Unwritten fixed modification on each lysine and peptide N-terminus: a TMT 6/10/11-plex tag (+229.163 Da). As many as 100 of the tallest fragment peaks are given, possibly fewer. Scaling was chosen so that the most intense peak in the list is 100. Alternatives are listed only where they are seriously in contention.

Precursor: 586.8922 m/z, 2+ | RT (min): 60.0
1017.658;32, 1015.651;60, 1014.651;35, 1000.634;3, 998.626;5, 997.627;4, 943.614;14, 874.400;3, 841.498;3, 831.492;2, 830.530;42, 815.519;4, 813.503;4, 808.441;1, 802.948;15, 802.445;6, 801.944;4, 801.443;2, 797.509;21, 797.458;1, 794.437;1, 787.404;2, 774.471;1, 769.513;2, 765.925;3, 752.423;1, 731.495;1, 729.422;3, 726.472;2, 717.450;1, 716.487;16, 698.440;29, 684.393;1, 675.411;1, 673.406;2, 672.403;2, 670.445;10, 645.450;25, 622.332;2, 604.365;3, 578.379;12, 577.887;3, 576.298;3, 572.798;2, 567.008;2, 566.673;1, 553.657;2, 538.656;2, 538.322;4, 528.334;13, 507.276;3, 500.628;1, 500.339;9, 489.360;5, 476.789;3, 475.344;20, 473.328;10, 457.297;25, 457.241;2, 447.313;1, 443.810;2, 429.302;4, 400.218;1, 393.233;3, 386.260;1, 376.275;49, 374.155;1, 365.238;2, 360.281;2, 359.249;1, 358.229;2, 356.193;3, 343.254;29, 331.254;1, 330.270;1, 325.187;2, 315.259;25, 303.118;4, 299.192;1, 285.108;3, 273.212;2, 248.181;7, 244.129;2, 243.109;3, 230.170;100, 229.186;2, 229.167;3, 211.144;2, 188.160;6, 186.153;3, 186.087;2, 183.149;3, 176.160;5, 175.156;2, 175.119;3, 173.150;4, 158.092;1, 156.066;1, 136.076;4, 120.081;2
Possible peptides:
- INAGLVK [0.80]
Annotated peaks: NA-CO internal (158.092); NA internal (186.087); tag ion (230.170); NAG internal (243.109); a1 (315.259); b1 (343.254); NAGL internal (356.193); y1-NH3 (359.249); y1 (376.275); a2 (429.302); b2 (457.297); y2 (475.344); a3 (500.339); b3 (528.334); prec-H2O^2 (577.887); prec-NH3^2 (578.379); y4 (645.450); a5 (670.445); b5 (698.440); y5 (716.487); a6 (769.513); b6 (797.509); y6-NH3 (813.503); y6 (830.530)

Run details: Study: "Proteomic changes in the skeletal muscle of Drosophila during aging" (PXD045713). Source species: Drosophila melanogaster. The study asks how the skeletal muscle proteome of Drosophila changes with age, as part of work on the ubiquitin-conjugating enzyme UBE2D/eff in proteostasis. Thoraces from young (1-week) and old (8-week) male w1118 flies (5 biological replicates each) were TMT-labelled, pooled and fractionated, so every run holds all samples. Sample conditions: run type: fraction series; strain: w1118; material: thorax (skeletal muscle), male; mixed conditions: age 1 week and 8 weeks; fraction: 7. Enzyme used for proteolysis: trypsin. Run on Orbitrap Fusion, fragmented with HCD.